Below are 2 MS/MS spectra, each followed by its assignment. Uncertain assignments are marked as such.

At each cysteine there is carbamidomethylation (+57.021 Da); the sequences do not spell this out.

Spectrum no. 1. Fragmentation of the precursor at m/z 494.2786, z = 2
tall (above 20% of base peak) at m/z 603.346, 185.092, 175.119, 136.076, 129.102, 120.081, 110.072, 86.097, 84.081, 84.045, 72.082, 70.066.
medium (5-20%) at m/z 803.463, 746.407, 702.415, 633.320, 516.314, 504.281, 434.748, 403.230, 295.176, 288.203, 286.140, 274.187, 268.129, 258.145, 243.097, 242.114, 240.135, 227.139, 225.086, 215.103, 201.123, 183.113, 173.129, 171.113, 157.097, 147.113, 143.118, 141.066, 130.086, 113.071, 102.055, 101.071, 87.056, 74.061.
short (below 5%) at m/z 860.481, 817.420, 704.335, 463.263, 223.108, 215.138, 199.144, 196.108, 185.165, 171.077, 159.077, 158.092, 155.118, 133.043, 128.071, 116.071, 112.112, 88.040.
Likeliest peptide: (+26.02)-TGTVSLEVR
How sure: 80%
Marked peaks: immonium L/I = 86.097 | immonium V = 72.082 | y5 = 603.346 | y1 = 175.119 | b2 = 185.092 | immonium E-18 = 84.045 | immonium T = 74.061 | y6 = 702.415 | immonium E = 102.055 | b3 = 286.140 | y2 = 274.187 | a2 = 157.097 | TV-28 internal = 173.129 | y7 = 803.463 | y4 = 516.314 | b3-18 = 268.129 | GT-18 internal = 141.066 | TV internal = 201.123 | y3 = 403.230 | a3 = 258.145 | TV-18 internal = 183.113 | b1 = 128.071 | GT internal = 159.077 | y8 = 860.481 | y1-17 = 158.092

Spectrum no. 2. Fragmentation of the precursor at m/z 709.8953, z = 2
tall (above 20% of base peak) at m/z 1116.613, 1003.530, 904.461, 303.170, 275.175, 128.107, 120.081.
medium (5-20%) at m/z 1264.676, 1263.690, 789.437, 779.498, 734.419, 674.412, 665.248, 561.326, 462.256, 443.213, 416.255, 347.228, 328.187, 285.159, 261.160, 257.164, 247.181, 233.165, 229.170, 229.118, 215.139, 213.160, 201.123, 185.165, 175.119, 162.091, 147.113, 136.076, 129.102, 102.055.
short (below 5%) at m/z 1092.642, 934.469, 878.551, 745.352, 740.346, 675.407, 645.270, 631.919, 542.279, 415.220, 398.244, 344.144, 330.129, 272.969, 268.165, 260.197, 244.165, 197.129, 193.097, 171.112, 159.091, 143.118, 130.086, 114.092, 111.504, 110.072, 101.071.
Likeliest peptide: (+42.01)-LFLVDDLVDSLK
How sure: 65%
Marked peaks: a2 = 275.175 | b2 = 303.170 | a1 = 128.107 | y9 = 1003.530 | y10 = 1116.613 | y8 = 904.461 | immonium F = 120.081 | b3 = 416.255 | y4 = 462.256 | y3 = 347.228 | FL-28 internal = 233.165 | FL internal = 261.160 | b2-18 = 285.159 | SL internal = 201.123 | DL internal = 229.118 | y7 = 789.437 | y1 = 147.113 | LVDD internal = 443.213 | y1-18 = 129.102 | y5 = 561.326 | LV-28 internal = 185.165 | y6 = 674.412 | y11 = 1263.690 | LV internal = 213.160 | LVD internal = 328.187 | DDL internal = 344.144 | y2 = 260.197 | y1-17 = 130.086 | LVDS internal = 415.220 | VDD internal = 330.129 | b3-18 = 398.244

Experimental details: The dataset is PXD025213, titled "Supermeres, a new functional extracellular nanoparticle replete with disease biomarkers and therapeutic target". The sample was sourced from Homo sapiens. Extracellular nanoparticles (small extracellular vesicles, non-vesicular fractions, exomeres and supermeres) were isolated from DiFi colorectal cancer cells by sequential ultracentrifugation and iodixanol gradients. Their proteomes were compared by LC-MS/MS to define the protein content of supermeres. Enzyme used for proteolysis: trypsin. Fragmentation was carried out by HCD, with Q Exactive Plus as the instrument.